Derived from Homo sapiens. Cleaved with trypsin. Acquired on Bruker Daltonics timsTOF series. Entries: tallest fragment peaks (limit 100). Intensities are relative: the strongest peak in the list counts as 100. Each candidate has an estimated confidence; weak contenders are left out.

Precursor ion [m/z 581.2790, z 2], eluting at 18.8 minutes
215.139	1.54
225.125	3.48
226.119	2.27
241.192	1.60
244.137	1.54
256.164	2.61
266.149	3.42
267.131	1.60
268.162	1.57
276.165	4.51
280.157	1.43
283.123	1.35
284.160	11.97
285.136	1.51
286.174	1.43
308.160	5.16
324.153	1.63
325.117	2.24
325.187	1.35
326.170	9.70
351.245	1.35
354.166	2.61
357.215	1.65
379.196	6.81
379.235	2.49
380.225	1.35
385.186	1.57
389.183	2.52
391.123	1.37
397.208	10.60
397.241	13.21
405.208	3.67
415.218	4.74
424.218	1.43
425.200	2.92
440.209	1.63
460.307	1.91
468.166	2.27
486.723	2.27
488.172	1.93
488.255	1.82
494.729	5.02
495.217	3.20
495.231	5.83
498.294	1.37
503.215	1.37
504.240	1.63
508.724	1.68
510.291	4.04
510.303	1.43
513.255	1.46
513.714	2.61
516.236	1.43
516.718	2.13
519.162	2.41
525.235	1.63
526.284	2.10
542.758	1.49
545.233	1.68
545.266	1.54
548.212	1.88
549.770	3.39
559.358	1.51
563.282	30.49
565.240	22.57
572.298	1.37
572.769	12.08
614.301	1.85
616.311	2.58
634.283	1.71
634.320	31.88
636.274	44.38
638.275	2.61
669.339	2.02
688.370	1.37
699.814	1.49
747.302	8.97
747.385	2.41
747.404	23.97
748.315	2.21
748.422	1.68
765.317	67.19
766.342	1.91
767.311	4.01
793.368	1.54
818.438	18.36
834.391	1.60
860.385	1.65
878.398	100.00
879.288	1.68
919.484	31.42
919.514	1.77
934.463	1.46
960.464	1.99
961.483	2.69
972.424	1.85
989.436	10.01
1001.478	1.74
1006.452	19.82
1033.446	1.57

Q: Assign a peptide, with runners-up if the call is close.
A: [Acetyl]-LQLEAC[Carbamidomethyl]ETR
ID confidence: probable

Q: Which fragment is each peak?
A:
mz,ion
256.164,a2
266.149,b2-H2O
267.131,b2-NH3
276.165,y2
283.123,y4++
284.160,b2
379.235,b3-H2O
397.241,b3
405.208,y3
494.729,y8-H2O++
495.217,y8-NH3++
495.231,y8-H2O++ isotope
526.284,b4
548.212,y4-NH3
565.240,y4
572.769,parent-NH3++
636.274,y5
747.302,y6-H2O
765.317,y6
860.385,y7-H2O
878.398,y7
989.436,y8-NH3
1006.452,y8